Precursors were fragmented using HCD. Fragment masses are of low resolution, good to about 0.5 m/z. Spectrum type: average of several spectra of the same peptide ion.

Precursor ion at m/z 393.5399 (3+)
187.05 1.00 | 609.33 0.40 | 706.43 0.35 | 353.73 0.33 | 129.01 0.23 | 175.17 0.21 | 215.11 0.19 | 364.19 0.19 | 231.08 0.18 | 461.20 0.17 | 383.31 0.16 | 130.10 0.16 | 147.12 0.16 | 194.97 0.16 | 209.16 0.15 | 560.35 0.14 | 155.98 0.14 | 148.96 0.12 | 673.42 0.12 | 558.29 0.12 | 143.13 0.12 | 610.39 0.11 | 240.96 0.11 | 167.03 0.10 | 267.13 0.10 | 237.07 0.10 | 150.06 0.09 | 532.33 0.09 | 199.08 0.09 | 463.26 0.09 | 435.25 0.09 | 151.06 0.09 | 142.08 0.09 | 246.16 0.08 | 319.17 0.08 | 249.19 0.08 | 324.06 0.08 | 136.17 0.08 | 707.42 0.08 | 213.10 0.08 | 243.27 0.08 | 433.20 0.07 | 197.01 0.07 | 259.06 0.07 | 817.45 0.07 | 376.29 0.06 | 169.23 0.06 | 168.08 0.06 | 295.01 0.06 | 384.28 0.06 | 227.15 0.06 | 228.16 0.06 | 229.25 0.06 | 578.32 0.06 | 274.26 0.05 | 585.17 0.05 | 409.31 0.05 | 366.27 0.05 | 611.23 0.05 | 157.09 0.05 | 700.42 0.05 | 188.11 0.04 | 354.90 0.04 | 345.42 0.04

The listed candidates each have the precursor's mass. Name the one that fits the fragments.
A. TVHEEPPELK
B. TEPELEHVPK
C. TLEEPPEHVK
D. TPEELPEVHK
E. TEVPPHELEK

Final answer: C, TLEEPPEHVK. How many b and y ions does each candidate match? 4 for A, 4 for B, 7 for C, 4 for D and 4 for E.

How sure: 99%
Peak identities: 147.12 y1, 187.05 a2, 215.11 b2, 246.16 y2, 353.73 y6^2, 366.27 y3-NH3, 383.31 y3, 409.31 y7-H2O^2, 609.33 y5, 610.39 y5 13C, 706.43 y6, 707.42 y6 13C, 817.45 y7-H2O